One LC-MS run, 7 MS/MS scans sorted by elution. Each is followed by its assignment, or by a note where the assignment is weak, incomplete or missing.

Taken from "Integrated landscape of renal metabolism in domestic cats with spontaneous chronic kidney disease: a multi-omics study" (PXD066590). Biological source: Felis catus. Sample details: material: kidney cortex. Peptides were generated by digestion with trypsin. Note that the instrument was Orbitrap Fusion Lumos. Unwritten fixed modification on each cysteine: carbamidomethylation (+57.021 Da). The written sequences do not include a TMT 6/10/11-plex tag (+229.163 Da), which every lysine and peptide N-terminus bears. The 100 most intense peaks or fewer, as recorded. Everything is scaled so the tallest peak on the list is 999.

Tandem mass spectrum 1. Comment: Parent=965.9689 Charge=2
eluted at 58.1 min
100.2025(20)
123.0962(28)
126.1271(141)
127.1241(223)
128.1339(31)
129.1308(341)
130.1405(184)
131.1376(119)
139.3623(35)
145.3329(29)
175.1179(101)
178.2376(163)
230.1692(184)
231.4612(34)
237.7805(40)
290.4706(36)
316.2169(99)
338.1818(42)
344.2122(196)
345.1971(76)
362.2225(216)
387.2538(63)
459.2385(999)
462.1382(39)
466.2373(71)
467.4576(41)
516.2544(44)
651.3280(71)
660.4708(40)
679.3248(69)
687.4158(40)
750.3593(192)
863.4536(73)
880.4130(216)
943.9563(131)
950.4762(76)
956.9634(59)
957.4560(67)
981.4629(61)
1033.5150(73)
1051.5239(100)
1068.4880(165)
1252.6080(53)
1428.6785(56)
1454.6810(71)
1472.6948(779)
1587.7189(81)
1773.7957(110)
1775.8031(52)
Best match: NN(deam)GYAISTPTSEQYR
ID confidence: 0.99
Assigned peaks: 459.24 = b(2); 1472.69 = y(13); 129.13 = reporter; 127.12 = reporter; 880.41 = y(7); 344.21 = b(1); 750.36 = b(5); 130.14 = reporter; 230.17 = tag ion; 1068.49 = y(9); 126.13 = reporter; 131.14 = reporter; 175.12 = y(1); 1051.52 = b(8); 316.22 = a(1); 1587.72 = y(14); 950.48 = b(7); 1033.52 = b(8)-H2O; 863.45 = b(6); 651.33 = a(4); 466.24 = y(3); 1454.68 = y(13)-H2O; 679.32 = b(4); 981.46 = y(8); 956.96 = p-H2O++; 1252.61 = y(11); 516.25 = b(3); 338.18 = y(2); 128.13 = reporter

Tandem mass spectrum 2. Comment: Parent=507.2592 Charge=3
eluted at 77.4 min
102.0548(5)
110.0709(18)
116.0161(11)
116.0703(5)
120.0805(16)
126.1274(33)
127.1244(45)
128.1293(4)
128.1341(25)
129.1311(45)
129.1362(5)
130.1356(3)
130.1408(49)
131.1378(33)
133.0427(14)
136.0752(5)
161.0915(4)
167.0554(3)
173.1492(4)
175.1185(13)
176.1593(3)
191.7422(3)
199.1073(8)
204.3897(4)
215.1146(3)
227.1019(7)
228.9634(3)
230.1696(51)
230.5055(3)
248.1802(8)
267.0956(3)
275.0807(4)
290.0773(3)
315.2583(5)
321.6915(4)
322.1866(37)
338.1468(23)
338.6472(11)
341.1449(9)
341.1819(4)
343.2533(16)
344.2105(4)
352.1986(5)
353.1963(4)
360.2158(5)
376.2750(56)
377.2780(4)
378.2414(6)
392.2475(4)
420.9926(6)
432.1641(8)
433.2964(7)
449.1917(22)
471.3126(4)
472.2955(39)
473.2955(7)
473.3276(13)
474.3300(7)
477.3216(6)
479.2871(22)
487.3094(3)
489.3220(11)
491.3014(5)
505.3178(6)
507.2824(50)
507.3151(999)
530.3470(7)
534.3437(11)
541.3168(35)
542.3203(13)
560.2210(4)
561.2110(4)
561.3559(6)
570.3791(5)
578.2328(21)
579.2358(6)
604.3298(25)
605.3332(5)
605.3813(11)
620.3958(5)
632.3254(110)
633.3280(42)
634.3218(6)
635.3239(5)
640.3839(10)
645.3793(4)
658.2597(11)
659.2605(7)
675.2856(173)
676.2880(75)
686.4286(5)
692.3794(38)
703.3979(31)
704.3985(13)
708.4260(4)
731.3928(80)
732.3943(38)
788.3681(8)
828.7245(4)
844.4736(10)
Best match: IECVLPENCR picked at isotope +1
ID confidence: 0.99
Assigned peaks: 675.29 = y(5); 632.33 = b(3); 731.39 = b(4); 676.29 = y(5) M+1; 230.17 = tag ion; 130.14 = reporter; 129.13 = reporter; 127.12 = reporter; 633.33 = b(3) M+1; 472.30 = b(2); 732.39 = b(4) M+1; 131.14 = reporter; 126.13 = reporter; 703.40 = a(4); 604.33 = a(3); 128.13 = reporter; 338.15 = y(5)++; 449.19 = y(3); 578.23 = y(4); 343.25 = b(1); 133.04 = imm. C(cam); 175.12 = y(1); 704.40 = a(4) M+1; 338.65 = y(5)++ M+1; 658.26 = y(5)-NH3; 844.47 = b(5); 341.14 = internal PEN; 432.16 = y(3)-NH3; 788.37 = y(6); 199.11 = internal PE-CO; 227.10 = internal PE; 473.30 = b(2) M+1; 659.26 = y(5)-NH3 M+1; 579.24 = y(4) M+1; 605.33 = a(3) M+1; 102.05 = imm. E; 129.14 = reporter; 315.26 = a(1); 561.21 = y(4)-NH3; 275.08 = internal NC; 560.22 = y(4)-H2O; 128.13 = reporter; 130.14 = reporter; 290.08 = internal EC

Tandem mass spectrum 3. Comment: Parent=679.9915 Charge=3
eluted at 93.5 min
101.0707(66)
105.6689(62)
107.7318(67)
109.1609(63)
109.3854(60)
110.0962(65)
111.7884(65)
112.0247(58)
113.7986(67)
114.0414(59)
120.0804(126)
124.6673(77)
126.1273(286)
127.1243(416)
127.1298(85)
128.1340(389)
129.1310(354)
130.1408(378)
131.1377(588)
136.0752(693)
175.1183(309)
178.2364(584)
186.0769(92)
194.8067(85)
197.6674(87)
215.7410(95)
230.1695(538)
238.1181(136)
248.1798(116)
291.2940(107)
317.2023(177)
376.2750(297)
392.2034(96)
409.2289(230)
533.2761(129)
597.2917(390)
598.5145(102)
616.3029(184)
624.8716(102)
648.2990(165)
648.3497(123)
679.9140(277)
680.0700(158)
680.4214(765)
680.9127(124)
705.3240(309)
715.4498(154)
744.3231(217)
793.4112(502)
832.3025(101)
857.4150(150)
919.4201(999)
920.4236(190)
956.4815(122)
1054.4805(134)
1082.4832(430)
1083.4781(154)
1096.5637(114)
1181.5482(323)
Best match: SSEN(deam)GVDYVIM(ox)GMPHR
ID confidence: 0.95
Assigned peaks: 919.42 = b(7); 136.08 = imm. Y; 131.14 = reporter; 230.17 = tag ion; 793.41 = y(7)-CH4SO; 1082.48 = b(8); 127.12 = reporter; 597.29 = y(5); 128.13 = reporter; 130.14 = reporter; 129.13 = reporter; 1181.55 = b(9); 175.12 = y(1); 705.32 = b(5); 126.13 = reporter; 409.23 = y(3); 744.32 = y(6); 920.42 = b(7) M+1; 317.20 = b(1); 648.30 = b(4); 1083.48 = b(8) M+1; 857.42 = y(7); 1054.48 = a(8); 533.28 = b(3); 956.48 = y(8); 392.20 = y(3)-NH3; 127.13 = reporter

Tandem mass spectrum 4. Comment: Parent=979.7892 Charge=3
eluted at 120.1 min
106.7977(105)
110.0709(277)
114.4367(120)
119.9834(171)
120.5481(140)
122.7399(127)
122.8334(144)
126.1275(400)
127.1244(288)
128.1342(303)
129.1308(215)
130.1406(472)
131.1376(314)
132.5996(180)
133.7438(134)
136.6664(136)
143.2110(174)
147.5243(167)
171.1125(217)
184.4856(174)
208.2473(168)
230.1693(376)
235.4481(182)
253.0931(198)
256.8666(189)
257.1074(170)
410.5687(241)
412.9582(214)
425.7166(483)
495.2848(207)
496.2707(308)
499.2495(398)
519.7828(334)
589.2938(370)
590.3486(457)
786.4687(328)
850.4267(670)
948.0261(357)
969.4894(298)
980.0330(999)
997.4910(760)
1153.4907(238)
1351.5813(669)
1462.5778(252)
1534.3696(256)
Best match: HQ(deam)PQEFPTYVEPTNDEICEAFR
ID confidence: 0.45
Other contenders: HQPQ(deam)EFPTYVEPTNDEICEAFR (0.15)
Assigned peaks for the leading candidate: 997.49 = b(6); 850.43 = b(5); 1351.58 = y(11); 425.72 = b(5)++; 130.14 = reporter; 126.13 = reporter; 499.25 = b(6)++; 230.17 = tag ion; 589.29 = b(8)-H2O++; 131.14 = reporter; 496.27 = b(2); 128.13 = reporter; 127.12 = reporter; 110.07 = imm. H; 1153.49 = y(9); 129.13 = reporter

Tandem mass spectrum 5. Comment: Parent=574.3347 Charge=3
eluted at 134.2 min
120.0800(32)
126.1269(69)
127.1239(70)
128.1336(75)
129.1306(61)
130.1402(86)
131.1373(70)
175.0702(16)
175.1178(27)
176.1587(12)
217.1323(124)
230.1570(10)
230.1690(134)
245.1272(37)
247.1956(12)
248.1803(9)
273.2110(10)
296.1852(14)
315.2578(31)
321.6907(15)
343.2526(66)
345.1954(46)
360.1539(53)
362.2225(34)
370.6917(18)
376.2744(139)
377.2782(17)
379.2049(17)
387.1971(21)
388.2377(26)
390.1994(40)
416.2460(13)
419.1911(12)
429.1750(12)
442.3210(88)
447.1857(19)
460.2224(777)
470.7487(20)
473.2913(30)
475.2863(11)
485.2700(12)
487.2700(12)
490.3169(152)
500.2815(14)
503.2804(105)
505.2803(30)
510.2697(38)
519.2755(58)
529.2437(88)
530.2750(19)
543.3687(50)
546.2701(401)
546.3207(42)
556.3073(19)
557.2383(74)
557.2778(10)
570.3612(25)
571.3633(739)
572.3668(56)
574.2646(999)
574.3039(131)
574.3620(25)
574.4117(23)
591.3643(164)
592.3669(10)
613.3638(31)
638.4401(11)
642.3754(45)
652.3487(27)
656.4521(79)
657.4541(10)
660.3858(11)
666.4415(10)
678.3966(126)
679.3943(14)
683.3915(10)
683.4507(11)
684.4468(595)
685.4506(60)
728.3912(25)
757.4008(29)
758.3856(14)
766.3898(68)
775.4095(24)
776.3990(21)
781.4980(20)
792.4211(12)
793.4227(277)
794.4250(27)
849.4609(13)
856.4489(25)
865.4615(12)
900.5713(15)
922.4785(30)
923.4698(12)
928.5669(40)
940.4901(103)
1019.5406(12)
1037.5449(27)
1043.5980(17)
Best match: IVEIPFN(deam)STNK
ID confidence: 0.99
Assigned peaks: 571.36 = b(3); 684.45 = b(4); 793.42 = y(5); 591.36 = y(3); 490.32 = y(2); 376.27 = y(1); 230.17 = tag ion; 678.40 = y(4); 217.13 = internal PF-CO; 940.49 = y(6); 442.32 = b(2); 130.14 = reporter; 656.45 = a(4); 128.13 = reporter; 127.12 = reporter; 131.14 = reporter; 126.13 = reporter; 343.25 = b(1); 129.13 = reporter; 685.45 = b(4) M+1; 519.28 = y(7)++; 572.37 = b(3) M+1; 360.15 = internal PFN(deam); 543.37 = a(3); 928.57 = b(6); 510.27 = y(7)-H2O++; 245.13 = internal PF; 120.08 = imm. F; 315.26 = a(1); 473.29 = y(2)-NH3; 922.48 = y(6)-H2O; 794.43 = y(5) M+1; 1037.54 = y(7); 775.41 = y(5)-H2O; 776.40 = y(5)-NH3; 781.50 = b(5); 470.75 = y(6)++; 447.19 = internal PFN(deam)S; 377.28 = y(1) M+1; 1043.60 = b(7); 900.57 = a(6); 296.19 = y(3)++; 679.39 = y(4) M+1; 923.47 = y(6)-NH3; 1019.54 = y(7)-H2O; 660.39 = y(4)-H2O; 592.37 = y(3) M+1; 666.44 = b(4)-H2O; 657.45 = a(4) M+1

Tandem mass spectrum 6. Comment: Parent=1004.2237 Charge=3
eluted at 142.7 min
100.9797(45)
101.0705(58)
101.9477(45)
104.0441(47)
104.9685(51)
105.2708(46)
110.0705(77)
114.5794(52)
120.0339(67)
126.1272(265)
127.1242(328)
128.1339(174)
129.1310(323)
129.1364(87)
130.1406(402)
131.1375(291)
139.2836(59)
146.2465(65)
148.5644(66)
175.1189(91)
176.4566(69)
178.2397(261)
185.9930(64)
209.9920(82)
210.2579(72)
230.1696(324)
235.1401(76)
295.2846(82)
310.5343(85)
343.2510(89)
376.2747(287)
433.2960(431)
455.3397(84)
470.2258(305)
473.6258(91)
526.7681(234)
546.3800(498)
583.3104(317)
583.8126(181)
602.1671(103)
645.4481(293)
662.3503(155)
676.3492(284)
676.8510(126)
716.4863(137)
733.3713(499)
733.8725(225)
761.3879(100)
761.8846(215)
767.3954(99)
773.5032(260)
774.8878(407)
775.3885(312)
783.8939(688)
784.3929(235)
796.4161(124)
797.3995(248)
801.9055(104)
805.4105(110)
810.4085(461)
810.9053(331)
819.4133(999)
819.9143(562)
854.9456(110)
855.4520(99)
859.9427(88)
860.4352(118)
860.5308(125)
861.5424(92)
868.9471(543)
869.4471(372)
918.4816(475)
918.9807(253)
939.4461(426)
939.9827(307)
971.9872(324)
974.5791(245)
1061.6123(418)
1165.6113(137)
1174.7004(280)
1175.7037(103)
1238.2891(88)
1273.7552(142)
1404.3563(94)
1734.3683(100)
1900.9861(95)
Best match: DREHGDILWNTAVVISNSGAVLGK picked at isotope +1
ID confidence: 0.99
Assigned peaks: 819.41 = b(12)++; 783.89 = b(11)++; 819.91 = b(12)++ M+1; 868.95 = b(13)++; 733.37 = b(10)++; 546.38 = y(3); 918.48 = b(14)++; 810.41 = b(12)-H2O++; 433.30 = y(2); 939.45 = b(6); 1061.61 = y(9); 774.89 = b(11)-H2O++; 130.14 = reporter; 869.45 = b(13)++ M+1; 810.91 = b(12)-H2O++ M+1; 127.12 = reporter; 230.17 = tag ion; 129.13 = reporter; 583.31 = b(8)++; 775.39 = b(11)-H2O++ M+1; 470.23 = b(6)++; 645.45 = y(4); 131.14 = reporter; 376.27 = y(1); 676.35 = b(9)++; 1174.70 = y(10); 126.13 = reporter; 773.50 = y(6); 918.98 = b(14)++ M+1; 974.58 = y(8); 784.39 = b(11)++ M+1; 526.77 = b(7)++; 733.87 = b(10)++ M+1; 583.81 = b(8)++ M+1; 128.13 = reporter; 1273.76 = y(11); 716.49 = y(5); 1165.61 = b(8); 676.85 = b(9)++ M+1; 860.53 = y(7); 860.44 = b(13)-NH3++; 1175.70 = y(10) M+1; 767.40 = b(4); 859.94 = b(13)-H2O++; 129.14 = reporter; 110.07 = imm. H

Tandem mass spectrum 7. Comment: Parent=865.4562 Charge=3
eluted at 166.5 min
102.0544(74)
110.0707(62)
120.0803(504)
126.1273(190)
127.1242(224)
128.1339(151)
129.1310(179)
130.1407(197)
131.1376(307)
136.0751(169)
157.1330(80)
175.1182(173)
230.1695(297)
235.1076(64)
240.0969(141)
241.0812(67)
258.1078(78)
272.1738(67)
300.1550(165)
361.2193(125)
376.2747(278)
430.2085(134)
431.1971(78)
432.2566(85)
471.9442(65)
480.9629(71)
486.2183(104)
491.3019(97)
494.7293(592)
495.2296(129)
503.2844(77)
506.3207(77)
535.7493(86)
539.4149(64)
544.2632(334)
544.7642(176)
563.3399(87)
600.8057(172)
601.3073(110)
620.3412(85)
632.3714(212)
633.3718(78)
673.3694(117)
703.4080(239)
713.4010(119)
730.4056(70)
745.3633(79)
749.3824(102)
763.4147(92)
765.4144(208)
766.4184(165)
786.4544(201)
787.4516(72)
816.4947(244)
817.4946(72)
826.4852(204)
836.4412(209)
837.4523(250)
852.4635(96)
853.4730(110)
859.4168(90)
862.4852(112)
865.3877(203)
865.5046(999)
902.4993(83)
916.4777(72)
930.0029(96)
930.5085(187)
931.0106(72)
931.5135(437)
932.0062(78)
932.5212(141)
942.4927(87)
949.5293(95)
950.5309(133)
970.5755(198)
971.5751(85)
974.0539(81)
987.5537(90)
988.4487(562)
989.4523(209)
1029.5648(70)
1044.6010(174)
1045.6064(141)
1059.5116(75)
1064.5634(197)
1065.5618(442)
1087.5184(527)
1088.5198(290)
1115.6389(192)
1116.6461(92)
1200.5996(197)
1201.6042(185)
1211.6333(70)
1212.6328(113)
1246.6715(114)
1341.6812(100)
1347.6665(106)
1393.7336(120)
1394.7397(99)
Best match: QESGNNEVIFMALDLASLASVR picked at isotope +1
ID confidence: 0.99
Assigned peaks: 988.45 = b(7); 1087.52 = b(8); 120.08 = imm. F; 931.51 = y(9); 131.14 = reporter; 230.17 = tag ion; 1088.52 = b(8) M+1; 816.49 = y(8); 703.41 = y(7); 127.12 = reporter; 632.37 = y(6); 989.45 = b(7) M+1; 130.14 = reporter; 1200.60 = b(9); 1115.64 = y(11); 126.13 = reporter; 1201.60 = b(9) M+1; 129.13 = reporter; 1044.60 = y(10); 175.12 = y(1); 300.16 = internal ALD; 128.13 = reporter; 1045.61 = y(10) M+1; 932.52 = y(9) M+1; 361.22 = y(3); 1393.73 = y(13); 1246.67 = y(12); 1347.67 = b(10); 1394.74 = y(13) M+1; 1116.65 = y(11) M+1; 859.42 = b(6); 432.26 = y(4); 745.36 = b(5); 633.37 = y(6) M+1; 431.20 = internal MALD; 102.05 = imm. E; 817.49 = y(8) M+1; 916.48 = y(17)-NH3++